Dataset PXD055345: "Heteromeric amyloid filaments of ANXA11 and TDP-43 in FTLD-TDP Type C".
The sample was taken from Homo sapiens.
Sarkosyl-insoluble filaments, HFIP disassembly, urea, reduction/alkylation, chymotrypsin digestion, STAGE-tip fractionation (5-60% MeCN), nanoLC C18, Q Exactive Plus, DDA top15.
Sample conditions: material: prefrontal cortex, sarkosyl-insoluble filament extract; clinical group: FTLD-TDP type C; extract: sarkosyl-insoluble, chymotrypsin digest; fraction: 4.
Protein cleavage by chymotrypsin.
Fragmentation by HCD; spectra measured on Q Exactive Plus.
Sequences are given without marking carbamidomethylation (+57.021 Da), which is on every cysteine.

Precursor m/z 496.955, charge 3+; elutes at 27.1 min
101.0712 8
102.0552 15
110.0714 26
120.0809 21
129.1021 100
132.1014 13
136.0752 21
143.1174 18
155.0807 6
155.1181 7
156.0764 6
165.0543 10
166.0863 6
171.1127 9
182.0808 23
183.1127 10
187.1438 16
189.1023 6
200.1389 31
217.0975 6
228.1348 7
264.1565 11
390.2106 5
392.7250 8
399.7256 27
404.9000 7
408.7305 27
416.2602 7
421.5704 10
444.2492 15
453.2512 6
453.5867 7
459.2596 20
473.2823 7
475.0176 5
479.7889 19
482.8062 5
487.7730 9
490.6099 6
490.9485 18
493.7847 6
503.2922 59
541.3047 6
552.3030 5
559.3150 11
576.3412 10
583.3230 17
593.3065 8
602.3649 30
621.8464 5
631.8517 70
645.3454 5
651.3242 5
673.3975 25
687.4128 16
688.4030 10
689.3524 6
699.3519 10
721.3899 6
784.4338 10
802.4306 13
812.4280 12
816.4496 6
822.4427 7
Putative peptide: TLRTSKEAVSQRL
Confidence: high, 99%
Modified residues: none; Theoretical neutral mass: 1487.8420 Da; Share of listed intensity explained: 35%; Bonds covered: 7 of 12; Order not fixed by the main ion series: T1-S5, Q11-R12
Ion assignments: imm. Q at 101.0712 | imm. E at 102.0552 | y(1) at 132.1014 | a(2) at 187.1438 | b(4)-NH3²⁺ at 228.1348 | b(7)-H2O²⁺ at 399.7256 | b(7)²⁺ at 408.7305 | y(3) at 416.2602 | b(8)²⁺ at 444.2492 | int(RTSK) at 473.2823 | prec-H2O³⁺ at 490.9485 | b(9)²⁺ at 493.7847 | y(4) at 503.2922 | b(5)-H2O at 541.3047 | b(5) at 559.3150 | y(5) at 602.3649 | y(6) at 673.3975 | b(6) at 687.4128 | y(7)-H2O at 784.4338 | b(7) at 816.4496